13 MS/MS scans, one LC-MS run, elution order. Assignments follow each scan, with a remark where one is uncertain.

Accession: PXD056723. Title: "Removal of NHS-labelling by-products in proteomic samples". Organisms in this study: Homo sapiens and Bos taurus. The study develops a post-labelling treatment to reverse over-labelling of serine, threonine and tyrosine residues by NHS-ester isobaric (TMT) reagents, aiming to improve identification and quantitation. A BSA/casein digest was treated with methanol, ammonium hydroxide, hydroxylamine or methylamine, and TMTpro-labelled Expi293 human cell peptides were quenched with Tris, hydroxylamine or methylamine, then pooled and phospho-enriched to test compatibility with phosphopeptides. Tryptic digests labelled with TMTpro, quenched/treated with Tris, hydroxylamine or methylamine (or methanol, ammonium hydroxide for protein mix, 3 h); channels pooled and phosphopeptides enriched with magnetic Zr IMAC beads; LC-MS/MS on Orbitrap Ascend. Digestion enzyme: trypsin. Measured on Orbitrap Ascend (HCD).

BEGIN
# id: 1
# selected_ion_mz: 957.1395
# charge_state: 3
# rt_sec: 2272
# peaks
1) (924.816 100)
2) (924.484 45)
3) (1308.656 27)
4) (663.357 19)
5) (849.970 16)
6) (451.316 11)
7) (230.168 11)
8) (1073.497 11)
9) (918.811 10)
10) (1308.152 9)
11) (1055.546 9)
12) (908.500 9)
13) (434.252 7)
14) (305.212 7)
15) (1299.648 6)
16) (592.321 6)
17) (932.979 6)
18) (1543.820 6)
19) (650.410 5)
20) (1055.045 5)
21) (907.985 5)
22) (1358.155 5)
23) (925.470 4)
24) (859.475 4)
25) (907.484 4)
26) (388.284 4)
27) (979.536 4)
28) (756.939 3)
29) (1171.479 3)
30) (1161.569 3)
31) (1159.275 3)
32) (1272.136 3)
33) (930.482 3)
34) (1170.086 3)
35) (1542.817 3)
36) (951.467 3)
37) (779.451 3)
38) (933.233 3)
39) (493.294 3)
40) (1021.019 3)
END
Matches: {"(tmtpro)-EGTAPS(ph)EN(deam)GETK(tmtpro)AEEAQK(tmtpro)": "probable"}
Labelled peaks: 924.816 [precursor-H3PO4 3+ iso1]; 924.484 [precursor-H3PO4 3+]; 663.357 [b4]; 849.970 [y10 2+]; 451.316 [y1]; 1073.497 [b8-H3PO4]; 1055.546 [y14-H3PO4 2+ iso1]; 908.500 [y5]; 434.252 [b1]; 305.212 [tag ion]; 592.321 [b3]; 650.410 [y3]; 1055.045 [y14-H3PO4 2+]; 907.985 [y11 2+ iso1]; 907.484 [y11 2+]; 979.536 [y6]; 756.939 [y8 2+]; 1171.479 [b8]; 951.467 [precursor-NH3 3+]; 779.451 [y4]

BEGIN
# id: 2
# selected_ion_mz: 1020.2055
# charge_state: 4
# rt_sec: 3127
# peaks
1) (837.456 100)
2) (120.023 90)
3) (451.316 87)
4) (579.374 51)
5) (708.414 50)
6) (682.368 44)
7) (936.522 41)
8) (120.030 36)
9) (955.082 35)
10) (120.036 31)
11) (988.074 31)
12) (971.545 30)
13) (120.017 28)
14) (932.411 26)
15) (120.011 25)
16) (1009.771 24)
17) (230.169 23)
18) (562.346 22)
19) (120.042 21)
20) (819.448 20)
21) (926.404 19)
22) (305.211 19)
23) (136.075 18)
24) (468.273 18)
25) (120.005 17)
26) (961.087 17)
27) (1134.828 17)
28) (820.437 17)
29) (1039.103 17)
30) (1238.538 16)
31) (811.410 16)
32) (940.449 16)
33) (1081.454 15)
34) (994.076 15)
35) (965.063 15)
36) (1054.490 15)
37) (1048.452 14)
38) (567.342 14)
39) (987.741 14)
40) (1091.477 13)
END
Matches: {"(tmtpro)-YVDEENS(ph)DGETSNHRLQETSSQSYVEEQK(tmtpro) isolated at M+1": "unlikely", "(tmtpro)-YVDEENS(ph)DGETSN(deam)HRLQETSSQSYVEEQK(tmtpro)": "unlikely", "(tmtpro)-YVDEENSDGETS(ph)NHRLQETSSQSYVEEQK(tmtpro) isolated at M+1": "unlikely", "(tmtpro)-YVDEENSDGETSNHRLQETSSQS(ph)YVEEQK(tmtpro) isolated at M+1": "unlikely"}
Labelled peaks, assuming the first: 837.456 [y4]; 451.316 [y1]; 579.374 [y2]; 708.414 [y3]; 682.368 [b3]; 936.522 [y5]; 562.346 [y2-NH3]; 819.448 [y4-H2O]; 305.211 [tag ion]; 136.075 [immonium Y]; 468.273 [b1]; 820.437 [y4-NH3]; 1238.538 [b8-H3PO4]; 811.410 [b4]; 940.449 [b5]; 1054.490 [b6]; 567.342 [b2]

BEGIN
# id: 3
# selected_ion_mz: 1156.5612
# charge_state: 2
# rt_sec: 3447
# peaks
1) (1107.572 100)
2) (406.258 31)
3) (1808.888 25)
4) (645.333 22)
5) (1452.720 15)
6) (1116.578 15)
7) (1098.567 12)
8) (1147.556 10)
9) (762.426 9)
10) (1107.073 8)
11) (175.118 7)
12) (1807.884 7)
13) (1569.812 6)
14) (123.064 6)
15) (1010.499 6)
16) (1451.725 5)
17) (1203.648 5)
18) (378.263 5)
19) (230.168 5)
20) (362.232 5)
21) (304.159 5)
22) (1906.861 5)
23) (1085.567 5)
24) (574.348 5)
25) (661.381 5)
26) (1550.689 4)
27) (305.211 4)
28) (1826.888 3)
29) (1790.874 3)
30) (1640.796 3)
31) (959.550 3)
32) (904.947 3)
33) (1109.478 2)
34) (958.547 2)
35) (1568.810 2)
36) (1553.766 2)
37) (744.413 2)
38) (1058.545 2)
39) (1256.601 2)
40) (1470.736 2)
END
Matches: {"(tmtpro)-TPASTPVSGTPQAS(ph)PMIER isolated at M+1": "likely", "(tmtpro)-TPASTPVSGTPQ(deam)AS(ph)PMIER": "unlikely"}
Labelled peaks, assuming the first: 1107.572 [precursor-H3PO4 2+ iso1]; 406.258 [b1]; 1808.888 [y18-H3PO4 iso1]; 645.333 [y5]; 1452.720 [y14-H3PO4 iso1]; 1147.556 [precursor-NH3 2+]; 762.426 [b5]; 1107.073 [precursor-H3PO4 2+]; 175.118 [y1]; 1807.884 [y18-H3PO4]; 1569.812 [b14-H3PO4 iso1]; 1010.499 [y9-H3PO4]; 1451.725 [y14-H3PO4]; 1203.648 [b10]; 378.263 [a1]; 304.159 [y2]; 574.348 [b3]; 661.381 [b4]; 305.211 [tag ion]; 959.550 [b7 iso1]; 958.547 [b7]; 1568.810 [b14-H3PO4]; 744.413 [b5-H2O]

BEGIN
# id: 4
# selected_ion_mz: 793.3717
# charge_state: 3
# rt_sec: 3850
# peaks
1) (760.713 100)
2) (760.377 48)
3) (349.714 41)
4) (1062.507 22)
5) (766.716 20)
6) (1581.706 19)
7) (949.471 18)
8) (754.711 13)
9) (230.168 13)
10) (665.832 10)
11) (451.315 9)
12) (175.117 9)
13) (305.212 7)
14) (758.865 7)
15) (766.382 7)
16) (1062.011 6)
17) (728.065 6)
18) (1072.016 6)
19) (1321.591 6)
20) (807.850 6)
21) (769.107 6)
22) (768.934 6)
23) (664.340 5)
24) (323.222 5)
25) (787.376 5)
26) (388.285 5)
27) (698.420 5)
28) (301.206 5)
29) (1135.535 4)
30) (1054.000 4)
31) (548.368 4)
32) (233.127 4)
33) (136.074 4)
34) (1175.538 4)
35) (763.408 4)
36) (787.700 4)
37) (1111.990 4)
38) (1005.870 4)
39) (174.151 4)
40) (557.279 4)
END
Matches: {"(tmtpro)-RPAS(ph)PYGEADGEVAMVTSR isolated at M+1": "probable"}
Labelled peaks: 760.713 [precursor-H3PO4 3+ iso1]; 760.377 [precursor-H3PO4 3+]; 349.714 [b4-H3PO4 2+]; 1581.706 [y15]; 949.471 [y9]; 665.832 [b10-H3PO4 2+]; 175.117 [y1]; 305.212 [tag ion]; 758.865 [b12-H3PO4 2+]; 1321.591 [y13]; 807.850 [b12 2+]; 664.340 [y6]; 698.420 [b4-H3PO4]; 1135.535 [y11]; 136.074 [immonium Y]; 763.408 [y7]

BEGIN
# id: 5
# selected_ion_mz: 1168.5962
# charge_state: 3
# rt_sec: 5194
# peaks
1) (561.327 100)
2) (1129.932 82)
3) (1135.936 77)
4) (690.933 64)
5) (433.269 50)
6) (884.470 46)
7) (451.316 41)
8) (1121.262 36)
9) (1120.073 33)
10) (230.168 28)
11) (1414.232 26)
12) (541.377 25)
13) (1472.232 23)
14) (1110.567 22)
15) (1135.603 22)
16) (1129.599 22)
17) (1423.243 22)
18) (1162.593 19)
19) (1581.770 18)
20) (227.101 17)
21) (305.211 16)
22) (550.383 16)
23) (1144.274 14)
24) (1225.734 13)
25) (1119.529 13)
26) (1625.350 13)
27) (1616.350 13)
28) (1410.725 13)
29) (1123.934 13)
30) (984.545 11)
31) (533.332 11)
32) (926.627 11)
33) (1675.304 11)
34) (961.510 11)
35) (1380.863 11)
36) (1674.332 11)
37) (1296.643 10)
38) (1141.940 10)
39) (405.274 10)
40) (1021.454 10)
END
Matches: {"(tmtpro)-QQPPEPEWIGDGESTS(ph)PSDK(tmtpro)VVK(tmtpro) isolated at M+1": "likely", "(tmtpro)-QQPPEPEWIGDGES(ph)TSPSDK(tmtpro)VVK(tmtpro) isolated at M+1": "unlikely", "(tmtpro)-QQPPEPEWIGDGEST(ph)SPSDK(tmtpro)VVK(tmtpro) isolated at M+1": "unlikely"}
Labelled peaks, assuming the first: 561.327 [b2]; 1135.936 [precursor-H3PO4 3+ iso1]; 690.933 [y7 2+]; 433.269 [b1]; 884.470 [b5]; 451.316 [y1]; 541.377 [y4 2+]; 1110.567 [b7]; 1135.603 [precursor-H3PO4 3+]; 1162.593 [precursor-NH3 3+]; 1581.770 [b11]; 227.101 [int. PE]; 305.211 [tag ion]; 550.383 [y2]; 533.332 [a2]; 961.510 [y12 2+]; 1380.863 [y7]; 1296.643 [b8]; 405.274 [a1]

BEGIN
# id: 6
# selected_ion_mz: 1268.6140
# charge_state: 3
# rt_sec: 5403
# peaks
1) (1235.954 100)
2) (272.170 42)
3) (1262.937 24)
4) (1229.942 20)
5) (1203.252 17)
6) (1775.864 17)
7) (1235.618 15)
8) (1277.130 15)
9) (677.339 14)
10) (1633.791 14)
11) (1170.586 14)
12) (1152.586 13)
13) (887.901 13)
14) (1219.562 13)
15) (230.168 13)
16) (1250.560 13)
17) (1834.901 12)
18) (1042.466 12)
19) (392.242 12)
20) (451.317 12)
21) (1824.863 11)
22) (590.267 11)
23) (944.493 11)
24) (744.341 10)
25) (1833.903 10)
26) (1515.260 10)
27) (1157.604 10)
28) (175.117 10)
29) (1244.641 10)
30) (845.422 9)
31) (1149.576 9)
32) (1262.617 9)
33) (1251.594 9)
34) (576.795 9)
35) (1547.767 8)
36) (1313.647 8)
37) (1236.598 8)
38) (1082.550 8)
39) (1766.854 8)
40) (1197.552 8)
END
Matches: {"(tmtpro)-SSS(ph)EPAVHAPGTPGNPVSLSTNSSLASSGELVEPR isolated at M+1": "possible", "(tmtpro)-SS(ph)SEPAVHAPGTPGNPVSLSTNSSLASSGELVEPR isolated at M+1": "unlikely"}
Labelled peaks, assuming the first: 1235.954 [precursor-H3PO4 3+ iso1]; 272.170 [y2]; 1235.618 [precursor-H3PO4 3+]; 1277.130 [y26 2+]; 677.339 [b4-H3PO4]; 1633.791 [y16]; 1152.586 [b9-H3PO4]; 1250.560 [b9]; 1834.901 [y18 iso1]; 1042.466 [b7]; 392.242 [b1]; 590.267 [b8 2+]; 944.493 [b7-H3PO4]; 744.341 [b12-H2O 2+]; 1833.903 [y18]; 1157.604 [y11]; 175.117 [y1]; 1244.641 [y12]; 845.422 [b6-H3PO4]; 1149.576 [y23 2+]; 576.795 [b9-H3PO4 2+]; 1313.647 [y13-H2O]

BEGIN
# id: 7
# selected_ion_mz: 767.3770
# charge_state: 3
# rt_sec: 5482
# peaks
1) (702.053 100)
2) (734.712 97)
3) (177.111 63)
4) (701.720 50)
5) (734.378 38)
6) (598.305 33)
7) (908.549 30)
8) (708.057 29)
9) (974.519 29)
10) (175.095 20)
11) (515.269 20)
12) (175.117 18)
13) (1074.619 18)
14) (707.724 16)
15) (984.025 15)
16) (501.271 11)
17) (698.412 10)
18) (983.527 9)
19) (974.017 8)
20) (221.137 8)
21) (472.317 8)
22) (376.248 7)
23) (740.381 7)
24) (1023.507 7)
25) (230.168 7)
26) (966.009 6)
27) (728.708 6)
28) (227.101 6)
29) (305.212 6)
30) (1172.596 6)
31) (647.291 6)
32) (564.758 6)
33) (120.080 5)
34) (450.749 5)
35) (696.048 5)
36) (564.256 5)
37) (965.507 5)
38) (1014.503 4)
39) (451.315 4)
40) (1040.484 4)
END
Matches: {"(tmtpro)-AAGGNS(ph)REPS(ph)PLPELALR isolated at M+1": "probable"}
Labelled peaks: 734.712 [precursor-H3PO4 3+ iso1]; 734.378 [precursor-H3PO4 3+]; 908.549 [y8]; 515.269 [b8-H3PO4 2+]; 175.117 [y1]; 1074.619 [y10-H3PO4]; 698.412 [y6]; 472.317 [y4]; 376.248 [b1]; 305.212 [tag ion]; 1172.596 [y10]; 647.291 [b10-H3PO4 2+]; 564.758 [b8 2+ iso1]; 450.749 [b7-H3PO4 2+]; 564.256 [b8 2+]

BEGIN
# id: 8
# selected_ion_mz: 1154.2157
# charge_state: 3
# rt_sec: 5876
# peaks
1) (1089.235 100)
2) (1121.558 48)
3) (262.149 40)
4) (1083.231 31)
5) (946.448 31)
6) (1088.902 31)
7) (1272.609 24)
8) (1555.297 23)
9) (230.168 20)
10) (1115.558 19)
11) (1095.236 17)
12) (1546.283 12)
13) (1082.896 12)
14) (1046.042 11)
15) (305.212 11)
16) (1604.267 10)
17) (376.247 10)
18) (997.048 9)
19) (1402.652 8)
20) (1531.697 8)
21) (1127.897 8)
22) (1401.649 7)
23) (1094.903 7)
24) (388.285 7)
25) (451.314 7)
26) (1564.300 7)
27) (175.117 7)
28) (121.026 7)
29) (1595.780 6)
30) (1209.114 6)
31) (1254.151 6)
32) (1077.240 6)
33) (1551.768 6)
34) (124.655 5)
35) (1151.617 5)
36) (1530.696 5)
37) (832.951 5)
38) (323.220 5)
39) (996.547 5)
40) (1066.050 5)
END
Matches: {"(tmtpro)-ASS(ph)LNFLN(deam)K(tmtpro)S(ph)VEEPTQPGGTGLSDSR": "possible", "(tmtpro)-AS(ph)SLNFLNK(tmtpro)S(ph)VEEPTQPGGTGLSDSR isolated at M+1": "unlikely", "(tmtpro)-ASS(ph)LN(deam)FLNK(tmtpro)S(ph)VEEPTQPGGTGLSDSR": "unlikely", "(tmtpro)-ASS(ph)LNFLNK(tmtpro)S(ph)VEEPTQPGGTGLSDSR isolated at M+1": "unlikely"}
Labelled peaks, assuming the first: 1121.558 [precursor-H3PO4 3+]; 262.149 [y2]; 946.448 [y10]; 1272.609 [y13]; 1046.042 [b13-H3PO4 2+]; 305.212 [tag ion]; 376.247 [b1]; 1402.652 [y14 iso1]; 1531.697 [y15 iso1]; 1401.649 [y14]; 175.117 [y1]; 1209.114 [b16-H3PO4 2+]; 1530.696 [y15]; 832.951 [b9 2+]; 1066.050 [y18-H3PO4 2+]

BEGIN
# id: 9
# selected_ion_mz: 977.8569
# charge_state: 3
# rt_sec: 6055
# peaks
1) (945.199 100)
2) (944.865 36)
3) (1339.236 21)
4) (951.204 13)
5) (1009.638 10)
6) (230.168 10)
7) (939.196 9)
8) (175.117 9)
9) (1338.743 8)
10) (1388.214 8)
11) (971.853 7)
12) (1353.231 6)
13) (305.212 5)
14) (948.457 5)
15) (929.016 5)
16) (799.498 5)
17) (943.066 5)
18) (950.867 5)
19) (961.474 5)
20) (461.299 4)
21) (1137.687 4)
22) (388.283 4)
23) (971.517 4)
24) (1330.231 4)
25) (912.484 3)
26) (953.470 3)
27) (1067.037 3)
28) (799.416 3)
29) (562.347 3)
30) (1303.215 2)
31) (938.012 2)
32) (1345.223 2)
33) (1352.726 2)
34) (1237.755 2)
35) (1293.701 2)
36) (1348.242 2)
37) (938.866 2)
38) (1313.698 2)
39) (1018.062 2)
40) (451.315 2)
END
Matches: {"(tmtpro)-SRSES(ph)DSEK(tmtpro)VQPLPISTIIR isolated at M+1": "unlikely", "(tmtpro)-SRS(ph)ESDSEK(tmtpro)VQPLPISTIIR isolated at M+1": "unlikely", "(tmtpro)-S(ph)RSESDSEK(tmtpro)VQPLPISTIIR isolated at M+1": "unlikely"}
Labelled peaks, assuming the first: 945.199 [precursor-H3PO4 3+ iso1]; 944.865 [precursor-H3PO4 3+]; 1009.638 [y9]; 175.117 [y1]; 971.853 [precursor-NH3 3+]; 305.212 [tag ion]; 948.457 [b6-H3PO4]; 799.498 [y7]; 943.066 [y14 2+]; 961.474 [b11 2+]; 1137.687 [y10]; 971.517 [precursor-H2O 3+]; 912.484 [b11-H3PO4 2+]

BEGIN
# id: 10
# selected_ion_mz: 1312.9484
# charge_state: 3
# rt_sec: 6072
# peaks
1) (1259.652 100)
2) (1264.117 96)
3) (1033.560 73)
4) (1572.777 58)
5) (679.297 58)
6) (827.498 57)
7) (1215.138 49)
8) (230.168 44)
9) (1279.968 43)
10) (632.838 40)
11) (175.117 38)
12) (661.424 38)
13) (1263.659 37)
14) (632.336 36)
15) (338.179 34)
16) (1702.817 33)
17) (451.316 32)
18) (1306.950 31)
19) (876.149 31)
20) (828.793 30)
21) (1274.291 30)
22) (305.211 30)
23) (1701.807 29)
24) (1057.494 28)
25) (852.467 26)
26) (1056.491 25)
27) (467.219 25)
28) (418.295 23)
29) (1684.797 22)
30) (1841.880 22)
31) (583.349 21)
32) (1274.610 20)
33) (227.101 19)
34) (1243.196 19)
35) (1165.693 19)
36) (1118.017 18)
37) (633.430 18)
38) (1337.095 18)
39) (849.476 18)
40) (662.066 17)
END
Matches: {"(tmtpro)-SRIPS(ph)PLQPEMQ(deam)GTPDDEPSEPEPSPSTLIYR isolated at M+1": "possible", "(tmtpro)-SRIPS(ph)PLQPEMQGTPDDEPSEPEPSPSTLIYR isolated at M+2": "unlikely"}
Labelled peaks, assuming the first: 1259.652 [y11]; 1033.560 [y9]; 1572.777 [y14]; 827.498 [b5-H3PO4]; 632.838 [b8 2+ iso1]; 175.117 [y1]; 661.424 [b3]; 1263.659 [b8]; 632.336 [b8 2+]; 338.179 [y2]; 1702.817 [y15 iso1]; 305.211 [tag ion]; 1701.807 [y15]; 1056.491 [y19-H2O 2+]; 1684.797 [y15-NH3]; 583.349 [b8-H3PO4 2+]; 227.101 [int. PE]; 1165.693 [b8-H3PO4]; 1118.017 [b17 2+]; 633.430 [a3]; 1337.095 [y24 2+]; 849.476 [y7]

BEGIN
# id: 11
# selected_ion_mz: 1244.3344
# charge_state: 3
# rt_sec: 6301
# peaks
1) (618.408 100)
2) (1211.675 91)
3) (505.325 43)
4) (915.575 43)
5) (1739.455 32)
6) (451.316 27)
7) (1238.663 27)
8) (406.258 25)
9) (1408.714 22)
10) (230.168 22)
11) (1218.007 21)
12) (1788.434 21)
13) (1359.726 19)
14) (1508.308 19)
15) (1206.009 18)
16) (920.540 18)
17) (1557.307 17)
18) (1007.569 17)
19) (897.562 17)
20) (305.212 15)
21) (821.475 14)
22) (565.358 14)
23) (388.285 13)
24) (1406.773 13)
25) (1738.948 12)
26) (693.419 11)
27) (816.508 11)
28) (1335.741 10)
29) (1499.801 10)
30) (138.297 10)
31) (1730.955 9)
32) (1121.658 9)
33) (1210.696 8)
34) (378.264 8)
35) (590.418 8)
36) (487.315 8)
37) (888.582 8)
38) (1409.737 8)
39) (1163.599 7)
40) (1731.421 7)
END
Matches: {"(tmtpro)-TVLPTVPES(ph)PEEEVK(tmtpro)ASQLSVQQNK(tmtpro) isolated at M+1": "confident"}
Labelled peaks: 618.408 [b3]; 1211.675 [y16 2+]; 505.325 [b2]; 915.575 [b6]; 451.316 [y1]; 406.258 [b1]; 920.540 [y5]; 1007.569 [y6]; 897.562 [b6-H2O]; 305.212 [tag ion]; 821.475 [y4]; 565.358 [y2]; 1406.773 [y10]; 693.419 [y3]; 816.508 [b5]; 1335.741 [y9]; 1210.696 [b9-H3PO4]; 378.264 [a1]; 590.418 [a3]; 487.315 [b2-H2O]

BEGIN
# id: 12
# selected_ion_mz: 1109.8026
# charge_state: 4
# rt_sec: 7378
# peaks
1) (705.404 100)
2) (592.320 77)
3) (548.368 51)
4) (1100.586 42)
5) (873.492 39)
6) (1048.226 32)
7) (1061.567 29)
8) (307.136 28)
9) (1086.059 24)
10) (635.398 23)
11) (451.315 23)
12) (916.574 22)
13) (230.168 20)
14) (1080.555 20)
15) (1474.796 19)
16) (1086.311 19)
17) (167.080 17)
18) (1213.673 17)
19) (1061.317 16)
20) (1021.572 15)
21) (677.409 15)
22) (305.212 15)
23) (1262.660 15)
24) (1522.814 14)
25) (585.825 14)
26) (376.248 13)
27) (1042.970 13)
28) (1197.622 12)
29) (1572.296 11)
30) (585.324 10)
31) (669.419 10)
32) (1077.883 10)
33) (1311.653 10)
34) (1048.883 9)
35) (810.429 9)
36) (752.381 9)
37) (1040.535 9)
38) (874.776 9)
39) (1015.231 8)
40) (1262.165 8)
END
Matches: {"(tmtpro)-ATDIPASAS(ph)PPPVAGVPFFK(tmtpro)QS(ph)PGHQS(ph)PLASPK(tmtpro)": "likely", "(tmtpro)-ATDIPAS(ph)ASPPPVAGVPFFK(tmtpro)QS(ph)PGHQS(ph)PLASPK(tmtpro)": "unlikely"}
Labelled peaks, assuming the first: 705.404 [b4]; 592.320 [b3]; 548.368 [y2]; 1100.586 [b9-H3PO4]; 873.492 [b6]; 635.398 [y3]; 451.315 [y1]; 916.574 [y6]; 677.409 [a4]; 305.212 [tag ion]; 1262.660 [y17-H3PO4 2+ iso1]; 376.248 [b1]; 1197.622 [b10-H3PO4]; 1262.165 [y17-H3PO4 2+]

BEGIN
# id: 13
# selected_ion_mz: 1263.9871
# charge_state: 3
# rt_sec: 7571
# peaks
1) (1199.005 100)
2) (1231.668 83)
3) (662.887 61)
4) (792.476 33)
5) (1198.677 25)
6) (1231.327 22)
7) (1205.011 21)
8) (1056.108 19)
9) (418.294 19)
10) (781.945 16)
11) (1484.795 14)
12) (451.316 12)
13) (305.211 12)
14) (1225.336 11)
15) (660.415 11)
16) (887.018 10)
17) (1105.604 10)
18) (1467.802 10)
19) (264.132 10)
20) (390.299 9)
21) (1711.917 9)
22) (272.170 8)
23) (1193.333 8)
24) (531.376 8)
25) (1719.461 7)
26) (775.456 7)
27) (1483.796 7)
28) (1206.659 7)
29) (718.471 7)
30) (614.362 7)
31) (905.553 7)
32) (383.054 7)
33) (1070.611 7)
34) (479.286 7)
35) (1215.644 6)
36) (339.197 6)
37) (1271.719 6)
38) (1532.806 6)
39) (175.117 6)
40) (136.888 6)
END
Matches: {"(tmtpro)-ILEGPQQSLSGS(ph)PLQPIPAS(ph)PPPQIPPGLRPR isolated at M+1": "possible", "(tmtpro)-ILEGPQQS(ph)LSGSPLQPIPAS(ph)PPPQIPPGLRPR isolated at M+1": "unlikely", "(tmtpro)-ILEGPQQSLS(ph)GSPLQPIPAS(ph)PPPQIPPGLRPR isolated at M+1": "unlikely"}
Labelled peaks, assuming the first: 662.887 [y12 2+]; 792.476 [y7]; 418.294 [b1]; 1484.795 [b12-H3PO4 iso1]; 305.211 [tag ion]; 660.415 [b3]; 390.299 [a1]; 272.170 [y2]; 531.376 [b2]; 775.456 [y7-NH3]; 1483.796 [b12-H3PO4]; 614.362 [y11 2+]; 905.553 [y8]; 1070.611 [b7]; 339.197 [int. PLQ]; 175.117 [y1]